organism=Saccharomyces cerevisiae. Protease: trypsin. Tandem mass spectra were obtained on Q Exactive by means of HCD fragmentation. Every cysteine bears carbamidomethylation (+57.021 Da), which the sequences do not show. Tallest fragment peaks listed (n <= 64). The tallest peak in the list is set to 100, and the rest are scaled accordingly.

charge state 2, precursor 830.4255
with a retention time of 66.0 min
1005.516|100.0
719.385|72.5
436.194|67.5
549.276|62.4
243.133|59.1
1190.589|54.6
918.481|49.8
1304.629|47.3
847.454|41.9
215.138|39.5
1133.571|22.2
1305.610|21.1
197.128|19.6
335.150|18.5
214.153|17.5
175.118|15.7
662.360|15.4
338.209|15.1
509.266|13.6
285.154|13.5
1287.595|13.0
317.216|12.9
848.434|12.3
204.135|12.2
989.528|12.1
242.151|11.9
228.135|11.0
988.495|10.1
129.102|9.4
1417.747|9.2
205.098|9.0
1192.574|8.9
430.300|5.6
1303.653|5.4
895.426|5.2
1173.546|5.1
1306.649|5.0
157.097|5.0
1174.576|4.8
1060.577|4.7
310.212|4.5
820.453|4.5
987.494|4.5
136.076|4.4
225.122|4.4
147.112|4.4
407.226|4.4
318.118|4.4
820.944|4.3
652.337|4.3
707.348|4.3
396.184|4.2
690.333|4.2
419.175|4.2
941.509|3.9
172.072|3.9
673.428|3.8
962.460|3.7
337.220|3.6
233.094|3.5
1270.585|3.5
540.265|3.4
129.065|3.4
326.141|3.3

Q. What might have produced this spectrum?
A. ELLNGQSAQGIITCR - 0.99

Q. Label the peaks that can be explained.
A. internal NG 172.072 | y1 175.118 | a2 215.138 | b2-H2O 225.122 | internal LN 228.135 | b2 243.133 | internal LNG 285.154 | y2-NH3 318.118 | y2 335.150 | b3-H2O 338.209 | y3-NH3 419.175 | y3 436.194 | b5-H2O 509.266 | y4 549.276 | y5 662.360 | y6 719.385 | y7 847.454 | y8 918.481 | y9-H2O 987.494 | y9-NH3 988.495 | y9 1005.516 | y10 1133.571 | y11-NH3 1173.546 | y11 1190.589 | y12-NH3 1287.595 | y12 1304.629 | y13 1417.747

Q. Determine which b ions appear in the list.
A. b2.

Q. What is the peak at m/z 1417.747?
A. That's y13 at m/z 1417.747, in other words the last 13 residues (LNGQSAQGIITCR), charge 1+.

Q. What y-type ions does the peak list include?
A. y1, y2, y3, y4, y5, y6, y7, y8, y9, y10, y11, y12 and y13.

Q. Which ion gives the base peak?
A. The m/z 1005.516 peak is y9, meaning the last 9 residues (SAQGIITCR), charge 1+.